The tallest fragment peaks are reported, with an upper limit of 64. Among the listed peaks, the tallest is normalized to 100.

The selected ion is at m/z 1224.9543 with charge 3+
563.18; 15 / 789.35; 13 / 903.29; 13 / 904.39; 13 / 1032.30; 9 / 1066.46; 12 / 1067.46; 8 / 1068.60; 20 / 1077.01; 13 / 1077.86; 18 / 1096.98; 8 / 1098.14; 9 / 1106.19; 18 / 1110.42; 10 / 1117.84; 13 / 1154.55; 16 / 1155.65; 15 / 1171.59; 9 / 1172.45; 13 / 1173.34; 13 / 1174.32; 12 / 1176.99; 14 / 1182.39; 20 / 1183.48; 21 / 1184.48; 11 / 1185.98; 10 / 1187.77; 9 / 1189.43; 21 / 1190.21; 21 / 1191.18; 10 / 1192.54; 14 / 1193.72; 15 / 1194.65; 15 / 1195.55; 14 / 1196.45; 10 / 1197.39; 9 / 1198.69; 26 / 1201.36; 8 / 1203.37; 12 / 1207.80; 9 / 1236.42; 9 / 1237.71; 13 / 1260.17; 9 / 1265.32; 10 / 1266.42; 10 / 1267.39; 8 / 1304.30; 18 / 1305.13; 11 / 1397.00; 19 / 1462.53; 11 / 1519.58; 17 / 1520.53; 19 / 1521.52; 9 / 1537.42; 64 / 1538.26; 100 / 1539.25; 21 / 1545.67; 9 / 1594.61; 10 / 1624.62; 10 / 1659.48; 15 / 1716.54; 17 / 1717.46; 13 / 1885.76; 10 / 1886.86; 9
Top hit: IQDEIPALSVSRPQTGLSFLGPEPEDLEDLYSR with an M+1 precursor
How sure: doubtful
Marked peaks: y28^2+ at 1537.42 | y21^2+ at 1182.39 | y25^2+ at 1397.00 | y13 isotope at 1520.53 | y13 at 1519.58 | b22^2+ at 1154.55 | b20^2+ at 1077.01 | b10 at 1066.46 | y12 at 1462.53 | b30^2+ at 1624.62 | y10 at 1236.42 | y22^2+ at 1260.17 | b10 isotope at 1067.46

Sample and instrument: Proteins were digested with trypsin. Fragmentation method: CID. Fragment masses are of low resolution, good to about 0.5 m/z.